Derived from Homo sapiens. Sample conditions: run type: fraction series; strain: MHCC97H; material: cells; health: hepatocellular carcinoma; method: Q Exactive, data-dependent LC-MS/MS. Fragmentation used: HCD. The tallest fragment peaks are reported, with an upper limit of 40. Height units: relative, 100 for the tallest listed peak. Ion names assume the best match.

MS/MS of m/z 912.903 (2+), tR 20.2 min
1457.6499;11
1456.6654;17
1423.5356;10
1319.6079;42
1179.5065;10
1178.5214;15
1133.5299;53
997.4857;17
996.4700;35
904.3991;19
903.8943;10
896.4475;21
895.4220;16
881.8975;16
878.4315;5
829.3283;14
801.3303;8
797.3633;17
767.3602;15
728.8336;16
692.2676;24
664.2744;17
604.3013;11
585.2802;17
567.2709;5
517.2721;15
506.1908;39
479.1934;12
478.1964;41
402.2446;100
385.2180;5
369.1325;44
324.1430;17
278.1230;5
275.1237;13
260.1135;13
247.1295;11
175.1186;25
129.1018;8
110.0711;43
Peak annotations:
175.1186 → y1
402.2446 → y3
517.2721 → y4
604.3013 → y5
767.3602 → y6
895.4220 → y7
996.4700 → y8
1133.5299 → y9
567.2709 → y9^2
1319.6079 → y10
1456.6654 → y11
728.8336 → y11^2
797.3633 → y12^2
369.1325 → b3
506.1908 → b4
692.2676 → b5
829.3283 → b6
385.2180 → y3-NH3
478.1964 → a4
664.2744 → a5
801.3303 → a6
903.8943 → parent-H2O^2
247.1295 → int(HH-CO)
275.1237 → int(HH)
324.1430 → int(HW)
110.0711 → H immonium
904.3991 → parent-H2O^2 iso1
Leading candidate: AC[Carbamidomethyl]HHWHTQYSN[Deamidated]NIR (0.99)
Modifications: carbamidomethylation on C2 and deamidation on N11
Chemical formula: C78H109N27O23S
Calculated monoisotopic mass: 1823.7910 Da
Backbone bonds with an ion: 11 of 13